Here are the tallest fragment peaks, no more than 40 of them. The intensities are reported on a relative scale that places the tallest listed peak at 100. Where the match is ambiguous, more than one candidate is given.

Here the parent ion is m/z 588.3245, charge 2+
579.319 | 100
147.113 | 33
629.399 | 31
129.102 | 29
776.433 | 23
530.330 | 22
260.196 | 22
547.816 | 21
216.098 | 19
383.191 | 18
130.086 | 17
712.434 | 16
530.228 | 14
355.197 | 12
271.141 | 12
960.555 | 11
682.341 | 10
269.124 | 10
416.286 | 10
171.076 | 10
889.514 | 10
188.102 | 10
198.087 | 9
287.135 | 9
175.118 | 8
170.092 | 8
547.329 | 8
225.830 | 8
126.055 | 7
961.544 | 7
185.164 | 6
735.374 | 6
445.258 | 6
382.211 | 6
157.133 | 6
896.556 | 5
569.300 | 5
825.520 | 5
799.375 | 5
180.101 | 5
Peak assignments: y1-H2O = 129.102 | y1-NH3 = 130.086 | y1 = 147.113 | a2 = 188.102 | b2-H2O = 198.087 | b2 = 216.098 | y2 = 260.196 | b3-H2O = 269.124 | int. VNG = 271.141 | b3 = 287.135 | b4-H2O = 382.211 | b4-NH3 = 383.191 | y4 = 416.286 | y8++ = 445.258 | b5-NH3 = 530.228 | y5 = 530.330 | prec-H2O++ = 579.319 | y6 = 629.399 | y7-CH4SO = 712.434 | y7 = 776.433 | b8-H2O = 799.375 | y8-CH4SO = 825.520 | y8 = 889.514 | y9-CH4SO = 896.556 | y9 = 960.555
Match: QSALM[Oxidation]VNGVLK (firm)
Mods: oxidation on M5 | Monoisotopic mass: 1174.6380 Da | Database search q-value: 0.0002 | Protein's organism: Homo sapiens | Order not shown by the fragments: Q1-S2, G8-V9

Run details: Source species: Homo sapiens. Sample conditions: strain: Expi293F; material: purified recombinant PBAF complex bound to acetylated nucleosome; treatment: DSS cross-linking with ADP-BeF3. The digestion used trypsin. Setup: Q Exactive, HCD.